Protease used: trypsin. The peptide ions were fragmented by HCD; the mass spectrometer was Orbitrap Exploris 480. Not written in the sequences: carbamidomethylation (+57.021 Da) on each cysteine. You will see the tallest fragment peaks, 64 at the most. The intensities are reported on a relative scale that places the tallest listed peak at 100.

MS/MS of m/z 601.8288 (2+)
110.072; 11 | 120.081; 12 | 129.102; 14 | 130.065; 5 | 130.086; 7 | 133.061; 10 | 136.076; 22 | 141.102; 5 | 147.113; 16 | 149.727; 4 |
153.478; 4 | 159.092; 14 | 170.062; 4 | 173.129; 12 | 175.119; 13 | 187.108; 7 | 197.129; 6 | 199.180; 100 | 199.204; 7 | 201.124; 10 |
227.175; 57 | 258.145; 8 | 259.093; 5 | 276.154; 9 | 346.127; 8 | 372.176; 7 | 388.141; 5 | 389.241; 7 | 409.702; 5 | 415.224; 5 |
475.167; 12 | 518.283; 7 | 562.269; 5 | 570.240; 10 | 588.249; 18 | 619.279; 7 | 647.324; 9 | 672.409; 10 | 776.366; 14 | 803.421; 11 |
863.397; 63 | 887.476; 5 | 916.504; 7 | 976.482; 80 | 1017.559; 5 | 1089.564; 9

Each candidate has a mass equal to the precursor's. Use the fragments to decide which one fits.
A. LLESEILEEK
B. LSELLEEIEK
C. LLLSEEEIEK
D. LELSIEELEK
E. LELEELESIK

The answer is C.

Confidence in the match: firm
Ions assigned:
| m/z | ion |
|---|---|
| 147.113 | y1+ |
| 276.154 | y2+ |
| 389.241 | y3+ |
| 518.283 | y4+ |
| 647.324 | y5+ |
| 776.366 | y6+ |
| 863.397 | y7+ |
| 976.482 | y8+ |
| 1089.564 | y9+ |
| 227.175 | b2+ |
| 129.102 | y1-H2O+ |
| 130.086 | y1-NH3+ |
| 258.145 | y2-H2O+ |
| 199.180 | a2+ |
| 173.129 | internal LS-CO |
| 201.124 | internal LS |
| 259.093 | internal EE |
| 346.127 | internal SEE |
| 372.176 | internal EEI |
| 475.167 | internal SEEE |